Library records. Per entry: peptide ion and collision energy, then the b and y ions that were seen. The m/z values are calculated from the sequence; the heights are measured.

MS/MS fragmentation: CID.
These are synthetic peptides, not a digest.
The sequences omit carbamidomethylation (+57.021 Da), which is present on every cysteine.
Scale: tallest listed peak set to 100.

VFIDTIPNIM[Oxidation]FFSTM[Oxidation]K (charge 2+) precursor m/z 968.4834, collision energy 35
  '360.228','2' (b3+)
  '475.255','4' (b4+)
  '482.228','2' (y4+)
  '576.303','7' (b5+)
  '624.294','3' (y10++)
  '629.296','2' (y5+)
  '689.387','19' (b6+)
  '776.365','4' (y6+)
  '788.873','2' (y13++)
  '845.415','5' (y14++)
  '923.400','5' (y7+)
  '1013.567','2' (b9+)
  '1036.484','1' (y8+)
  '1150.527','2' (y9+)
  '1247.580','100' (y10+)
  '1360.664','4' (y11+)
  '1461.712','2' (y12+)
  '1576.739','2' (y13+)

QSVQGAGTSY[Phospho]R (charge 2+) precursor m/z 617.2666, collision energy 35
  '216.098','4' (b2+)
  '315.166','11' (b3+)
  '332.129','1' (y5++)
  '418.149','9' (y2+)
  '443.225','9' (b4+)
  '460.187','33' (y8++)
  '500.246','3' (b5+)
  '505.181','25' (y3+)
  '509.721','12' (y9++)
  '553.237','6' (y10++)
  '571.283','4' (b6+)
  '606.228','10' (y4+)
  '663.250','96' (y5+)
  '729.353','2' (b8+)
  '734.287','20' (y6+)
  '791.308','100' (y7+)
  '919.367','7' (y8+)
  '1018.435','9' (y9+)
  '1105.467','1' (y10+)

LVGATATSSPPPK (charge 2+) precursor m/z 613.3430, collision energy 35
  '213.160','13' (b2+)
  '244.166','4' (y2+)
  '270.181','10' (b3+)
  '341.218','26' (y3+)
  '438.271','60' (y4+)
  '442.266','9' (b5+)
  '443.237','2' (y9++)
  '478.756','2' (y10++)
  '507.267','15' (y11++)
  '513.303','16' (b6+)
  '525.303','23' (y5+)
  '556.801','10' (y12++)
  '701.383','8' (b8+)
  '713.383','50' (y7+)
  '784.420','46' (y8+)
  '788.415','21' (b9+)
  '885.468','67' (y9+)
  '956.505','9' (y10+)
  '982.520','3' (b11+)
  '1013.526','100' (y11+)
  '1079.573','9' (b12+)

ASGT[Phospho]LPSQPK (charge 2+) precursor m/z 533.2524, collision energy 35
  '159.076','1' (b2+)
  '244.166','22' (y2+)
  '278.658','1' (y5++)
  '372.224','2' (y3+)
  '397.112','3' (b4+)
  '454.218','13' (y8++)
  '459.256','6' (y4+)
  '497.734','12' (y9++)
  '510.196','17' (b5+)
  '556.309','100' (y5+)
  '669.393','18' (y6+)
  '694.281','2' (b7+)
  '822.339','3' (b8+)
  '850.407','2' (y7+)
  '907.428','10' (y8+)
  '919.392','2' (b9+)

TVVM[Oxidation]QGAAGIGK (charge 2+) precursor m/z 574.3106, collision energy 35
  '201.123','9' (b2+)
  '204.134','14' (y2+)
  '300.192','5' (b3+)
  '317.218','3' (y3+)
  '374.240','13' (y4+)
  '424.718','6' (y9++)
  '445.277','9' (y5+)
  '447.227','6' (b4+)
  '474.253','100' (y10++)
  '516.314','4' (y6+)
  '523.787','2' (y11++)
  '632.307','2' (b6+)
  '701.394','15' (y8+)
  '703.344','5' (b7+)
  '774.381','4' (b8+)
  '831.403','4' (b9+)
  '848.429','25' (y9+)
  '944.487','25' (b10+)
  '947.498','28' (y10+)
  '1001.508','4' (b11+)

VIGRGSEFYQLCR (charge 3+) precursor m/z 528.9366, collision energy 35
  '175.119','4' (y1+)
  '213.160','10' (b2+)
  '224.620','3' (y3++)
  '288.650','7' (y4++)
  '335.150','29' (y2+)
  '350.193','3' (b7++)
  '370.181','30' (y5++)
  '423.727','17' (b8++)
  '426.282','2' (b4+)
  '443.716','16' (y6++)
  '448.234','80' (y3+)
  '483.304','2' (b5+)
  '505.259','30' (b9++)
  '508.237','1' (y7++)
  '551.753','2' (y8++)
  '569.288','43' (b10++)
  '570.336','31' (b6+)
  '576.292','76' (y4+)
  '625.830','16' (b11++)
  '686.825','100' (y11++)
  '699.378','18' (b7+)
  '705.845','10' (b12++)
  '739.356','26' (y5+)
  '743.367','10' (y12++)
  '846.447','28' (b8+)
  '886.424','4' (y6+)
  '1009.510','8' (b9+)
  '1137.569','2' (b10+)

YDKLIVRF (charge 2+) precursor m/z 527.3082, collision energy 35
  '166.086','3' (y1+)
  '260.642','1' (b4++)
  '279.098','8' (b2+)
  '322.187','11' (y2+)
  '366.718','1' (b6++)
  '388.263','95' (y6++)
  '407.193','14' (b3+)
  '421.256','41' (y3+)
  '444.769','63' (b7++)
  '445.777','20' (y7++)
  '520.277','38' (b4+)
  '534.340','83' (y4+)
  '633.361','16' (b5+)
  '647.424','100' (y5+)
  '732.429','6' (b6+)
  '775.519','18' (y6+)
  '888.530','7' (b7+)
  '890.546','3' (y7+)